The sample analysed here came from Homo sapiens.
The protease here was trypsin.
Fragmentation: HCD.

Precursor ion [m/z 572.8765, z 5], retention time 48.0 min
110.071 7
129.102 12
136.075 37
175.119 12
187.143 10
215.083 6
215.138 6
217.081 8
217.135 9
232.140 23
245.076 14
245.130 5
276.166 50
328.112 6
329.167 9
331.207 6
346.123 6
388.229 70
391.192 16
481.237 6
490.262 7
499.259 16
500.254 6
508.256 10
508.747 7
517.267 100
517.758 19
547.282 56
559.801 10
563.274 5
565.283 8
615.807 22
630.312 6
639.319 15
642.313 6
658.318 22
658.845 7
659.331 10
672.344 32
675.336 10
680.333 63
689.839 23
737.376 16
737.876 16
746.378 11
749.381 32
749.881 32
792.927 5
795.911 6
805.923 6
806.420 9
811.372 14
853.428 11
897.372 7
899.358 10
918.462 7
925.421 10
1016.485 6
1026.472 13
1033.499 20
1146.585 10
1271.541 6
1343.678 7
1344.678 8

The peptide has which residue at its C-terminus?
R, that is, arginine.

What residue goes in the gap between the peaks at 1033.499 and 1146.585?
The spacing comes out at 113.086. That corresponds to leucine or isoleucine (L/I), residue mass 113.084.

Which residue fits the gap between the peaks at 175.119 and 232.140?
The distance between the peaks is 57.021, which fits the residue mass of glycine (G), 57.021.

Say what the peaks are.
y(5)+ 517.267 | y(4)+ 388.229 | y(6)+ 680.333 | Imm-Y 136.075 | b(12)++ 689.839 | y(2)+ 232.140 | b(9)+ 1033.499 | b(13)-NH3++ 737.876 | y(5)-H2O+ 499.259 | b(13)-H2O++ 737.376 | b(11)++ 639.319 | int(DE) 245.076 | y(7)+ 811.372 | y(9)+ 1026.472 | y(1)+ 175.119 | b(13)++ 746.378 | b(15)++ 853.428 | int(LT-CO) 187.143 | b(9)-H2O++ 508.256 | y(8)+ 925.421 | b(10)+ 1146.585 | int(IM-CO) 217.135 | int(TD) 217.081 | b(10)-NH3++ 565.283 | b(9)-NH3++ 508.747 | Imm-H 110.071 | int(LT) 215.138 | int(DTE-H2O) 328.112 | b(9)-NH3+ 1016.485 | b(11)-H2O++ 630.312 | y(3)+ 331.207 | b(14)++ 795.911 | int(DTE) 346.123 | int(IM) 245.130

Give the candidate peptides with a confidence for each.
- KHAHLTDTEIMTLVDETNMYEGVGR	0.99